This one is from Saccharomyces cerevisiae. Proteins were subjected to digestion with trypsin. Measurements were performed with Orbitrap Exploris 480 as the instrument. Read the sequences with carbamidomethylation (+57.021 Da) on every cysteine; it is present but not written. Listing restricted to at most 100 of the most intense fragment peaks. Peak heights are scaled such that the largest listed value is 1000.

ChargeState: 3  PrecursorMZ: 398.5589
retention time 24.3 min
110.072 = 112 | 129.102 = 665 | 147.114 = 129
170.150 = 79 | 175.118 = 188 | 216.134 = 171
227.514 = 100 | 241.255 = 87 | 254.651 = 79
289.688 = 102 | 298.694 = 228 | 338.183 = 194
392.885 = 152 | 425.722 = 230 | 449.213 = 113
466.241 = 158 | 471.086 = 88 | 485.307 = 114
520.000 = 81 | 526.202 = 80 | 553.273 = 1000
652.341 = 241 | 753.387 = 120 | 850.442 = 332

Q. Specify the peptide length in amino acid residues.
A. A total of 10 residues.

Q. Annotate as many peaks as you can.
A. 175.118 y_1 | 338.183 y_2 | 466.241 y_3 | 553.273 y_4 | 652.341 y_5 | 753.387 y_6 | 850.442 y_7 | 425.722 y_7++ | 216.134 b_2 | 449.213 y_3-NH3 | 392.885 p-NH3+++

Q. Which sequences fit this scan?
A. KSKPTVSQYR
Estimated confidence: near certain

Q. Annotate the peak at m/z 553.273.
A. m/z 553.273 is assigned as y_4, that is, the last 4 residues (SQYR), charge 1+.